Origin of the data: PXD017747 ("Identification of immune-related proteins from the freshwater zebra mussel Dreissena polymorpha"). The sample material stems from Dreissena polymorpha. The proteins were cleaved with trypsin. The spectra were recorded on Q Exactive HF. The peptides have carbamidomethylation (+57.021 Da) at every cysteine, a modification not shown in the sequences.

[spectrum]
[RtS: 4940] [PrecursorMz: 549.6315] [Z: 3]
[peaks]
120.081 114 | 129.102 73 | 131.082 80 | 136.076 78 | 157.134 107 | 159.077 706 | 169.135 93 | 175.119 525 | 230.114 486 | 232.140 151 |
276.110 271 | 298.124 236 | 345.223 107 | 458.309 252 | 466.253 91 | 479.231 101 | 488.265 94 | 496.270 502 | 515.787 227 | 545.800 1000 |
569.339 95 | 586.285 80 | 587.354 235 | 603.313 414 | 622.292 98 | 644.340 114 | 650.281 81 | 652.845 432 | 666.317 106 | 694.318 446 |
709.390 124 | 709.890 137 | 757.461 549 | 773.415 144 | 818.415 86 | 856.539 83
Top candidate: TGAIVDVPVGLELLGR + a calcium ion in place of two protons (+37.947 Da) (site open) (confidence 0.90)
Assigned peaks: a(2) (131.082); b(2) (159.077); y(1) (175.119); b(3) (230.114); y(2) (232.140); y(3) (345.223); y(4) (458.309); y(5)-H2O (569.339); y(5) (587.354); y(11)++ (603.313); y(12)-NH3++ (644.340); y(12)++ (652.845); a(7) (666.317); b(7) (694.318); y(13)++ (709.390); y(13)++ iso1 (709.890); y(7) (757.461); y(15)++ (773.415); y(8) (856.539)